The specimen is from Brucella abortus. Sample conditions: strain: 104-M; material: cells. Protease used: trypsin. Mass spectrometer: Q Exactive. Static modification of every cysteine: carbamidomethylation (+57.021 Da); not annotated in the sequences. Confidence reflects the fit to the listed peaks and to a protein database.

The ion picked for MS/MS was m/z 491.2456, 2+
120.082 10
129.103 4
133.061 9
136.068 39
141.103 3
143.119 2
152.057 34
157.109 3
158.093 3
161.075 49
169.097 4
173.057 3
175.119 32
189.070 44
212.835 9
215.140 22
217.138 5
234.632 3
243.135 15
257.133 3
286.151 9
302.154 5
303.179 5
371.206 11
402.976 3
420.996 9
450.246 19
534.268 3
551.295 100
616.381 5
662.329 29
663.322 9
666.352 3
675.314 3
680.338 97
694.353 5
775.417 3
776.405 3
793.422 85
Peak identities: y1 (175.119), y2 (303.179), y3 (450.246), y4 (551.295), y5 (680.338), y6 (793.422), b2 (189.070), b3 (302.154), y1-H2O (157.109), y1-NH3 (158.093), y2-NH3 (286.151), y4-NH3 (534.268), y5-H2O (662.329), y6-H2O (775.417), a2 (161.075), int LE-CO (215.140), int LE (243.135), imm. F (120.082)
Candidate: GMLETFQR
ID confidence: very high, 99%
Mods: none; Precursor mass error: +1.7 ppm; Share of listed intensity explained: 76%; Bond coverage: 6 of 7; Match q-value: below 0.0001; Organism: Brucella abortus